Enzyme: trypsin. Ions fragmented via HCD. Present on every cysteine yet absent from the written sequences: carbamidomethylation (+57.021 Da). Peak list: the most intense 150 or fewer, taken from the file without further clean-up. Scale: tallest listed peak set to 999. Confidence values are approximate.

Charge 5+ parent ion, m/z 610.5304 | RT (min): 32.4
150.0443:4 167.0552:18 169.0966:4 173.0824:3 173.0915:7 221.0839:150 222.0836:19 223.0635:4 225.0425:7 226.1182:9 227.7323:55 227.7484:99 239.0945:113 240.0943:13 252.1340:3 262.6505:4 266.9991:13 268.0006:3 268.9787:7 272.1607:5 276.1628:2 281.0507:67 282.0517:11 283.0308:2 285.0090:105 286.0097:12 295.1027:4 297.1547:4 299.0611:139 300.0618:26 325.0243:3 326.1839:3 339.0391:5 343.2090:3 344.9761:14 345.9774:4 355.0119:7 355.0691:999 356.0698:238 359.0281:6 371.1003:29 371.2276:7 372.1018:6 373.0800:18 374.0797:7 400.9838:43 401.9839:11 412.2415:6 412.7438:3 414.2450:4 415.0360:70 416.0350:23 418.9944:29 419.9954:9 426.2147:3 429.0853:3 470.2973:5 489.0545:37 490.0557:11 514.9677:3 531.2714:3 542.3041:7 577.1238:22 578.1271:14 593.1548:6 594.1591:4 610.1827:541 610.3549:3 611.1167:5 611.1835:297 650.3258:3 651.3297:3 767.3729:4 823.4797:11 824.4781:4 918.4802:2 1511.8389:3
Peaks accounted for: 343.2090: y3 | 414.2450: y4 | 542.3041: y5 | 823.4797: y8 | 412.2415: y8^2 | 173.0915: b2 | 272.1607: b3 | 371.2276: b4 | 470.2973: b5 | 326.1839: y3-NH3 | 412.7438: y8^2 isotope | 824.4781: y8 isotope
Proposed peptides: {"TAVVVPQPQAQPATAPQAAAAQEPAIQAPAR": 0.60}
Precursor neutral mass: 3047.616 Da